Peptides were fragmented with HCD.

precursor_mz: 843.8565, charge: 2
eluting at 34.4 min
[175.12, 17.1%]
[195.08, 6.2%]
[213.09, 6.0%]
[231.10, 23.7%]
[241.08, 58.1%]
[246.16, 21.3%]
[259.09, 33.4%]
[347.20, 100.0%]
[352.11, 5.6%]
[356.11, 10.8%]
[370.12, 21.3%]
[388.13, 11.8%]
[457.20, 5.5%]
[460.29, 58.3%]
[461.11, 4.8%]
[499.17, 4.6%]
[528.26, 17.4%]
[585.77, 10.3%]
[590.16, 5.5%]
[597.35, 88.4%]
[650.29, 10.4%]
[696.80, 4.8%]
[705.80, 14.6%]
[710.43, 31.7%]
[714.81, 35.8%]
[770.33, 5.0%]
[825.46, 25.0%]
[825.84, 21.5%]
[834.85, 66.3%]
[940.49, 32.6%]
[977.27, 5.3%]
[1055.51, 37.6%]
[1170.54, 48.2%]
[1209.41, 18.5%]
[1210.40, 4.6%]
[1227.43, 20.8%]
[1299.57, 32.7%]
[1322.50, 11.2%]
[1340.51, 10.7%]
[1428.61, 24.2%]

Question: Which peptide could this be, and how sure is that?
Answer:
#1 EEEEDDDDIHITAR (confidence 0.99)

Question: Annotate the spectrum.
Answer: 175.12 [y1], 231.10 [a2], 241.08 [b2-H2O], 246.16 [y2], 259.09 [b2], 347.20 [y3], 370.12 [b3-H2O], 388.13 [b3], 460.29 [y4], 461.11 [internal-DDDD], 499.17 [b4-H2O], 528.26 [y9++], 585.77 [y10++], 597.35 [y5], 650.29 [y11++], 705.80 [y12-H2O++], 710.43 [y6], 714.81 [y12++], 770.33 [y13-H2O++], 825.46 [y7], 834.85 [p-H2O++], 940.49 [y8], 977.27 [b8], 1055.51 [y9], 1170.54 [y10], 1209.41 [b10-H2O], 1227.43 [b10], 1299.57 [y11], 1322.50 [b11-H2O], 1340.51 [b11], 1428.61 [y12]

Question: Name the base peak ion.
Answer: m/z 347.20 is due to y3, that is, the last 3 residues (TAR), charge 1+.